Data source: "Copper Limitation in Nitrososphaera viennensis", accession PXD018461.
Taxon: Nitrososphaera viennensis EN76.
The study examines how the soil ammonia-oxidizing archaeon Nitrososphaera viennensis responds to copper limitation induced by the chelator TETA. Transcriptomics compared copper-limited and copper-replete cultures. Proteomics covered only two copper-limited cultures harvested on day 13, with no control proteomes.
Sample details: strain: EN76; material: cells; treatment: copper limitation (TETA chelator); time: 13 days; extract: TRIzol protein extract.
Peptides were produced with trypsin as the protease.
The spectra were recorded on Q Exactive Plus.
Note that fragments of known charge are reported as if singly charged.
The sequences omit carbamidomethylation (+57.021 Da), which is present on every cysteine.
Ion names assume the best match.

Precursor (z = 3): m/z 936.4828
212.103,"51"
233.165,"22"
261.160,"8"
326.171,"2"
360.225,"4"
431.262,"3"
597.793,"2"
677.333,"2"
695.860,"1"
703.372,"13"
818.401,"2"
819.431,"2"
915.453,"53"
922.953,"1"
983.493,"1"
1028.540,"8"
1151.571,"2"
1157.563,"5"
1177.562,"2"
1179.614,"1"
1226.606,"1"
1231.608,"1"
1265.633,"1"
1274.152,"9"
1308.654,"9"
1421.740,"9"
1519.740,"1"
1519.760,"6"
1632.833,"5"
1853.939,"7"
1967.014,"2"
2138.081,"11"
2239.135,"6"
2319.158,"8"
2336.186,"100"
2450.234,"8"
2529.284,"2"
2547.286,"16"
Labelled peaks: int PN at 212.10 | a2 at 233.17 | b2 at 261.16 | int PVE at 326.17 | y3 at 360.23 | y4 at 431.26 | y7 at 703.37 | y8 at 818.40 | y15(2+) at 819.43 | y9 at 915.45 | y10 at 1028.54 | y24-17(2+) at 1265.63 | y24(2+) at 1274.15 | y17 at 1853.94 | y18 at 1967.01 | y20 at 2138.08 | y21 at 2239.14 | y22-17 at 2319.16 | y22 at 2336.19 | y23 at 2450.23 | y24-18 at 2529.28 | y24 at 2547.29
Proposed peptides:
* FLPNPTGNLSERQPVELPDGSQANVK, 0.99
Formula: C122H195N35O41 | Monoisotopic mass: 2806.4250 Da | Mass error: +0.6 ppm | Matched intensity: 87% | Protein's organism: Nitrososphaera viennensis | Measured neutral mass: 2806.427 Da | Order not shown by the fragments: F1-L2, G7-N8, S10-E11, R12-E16, G20-Q22, N24-K26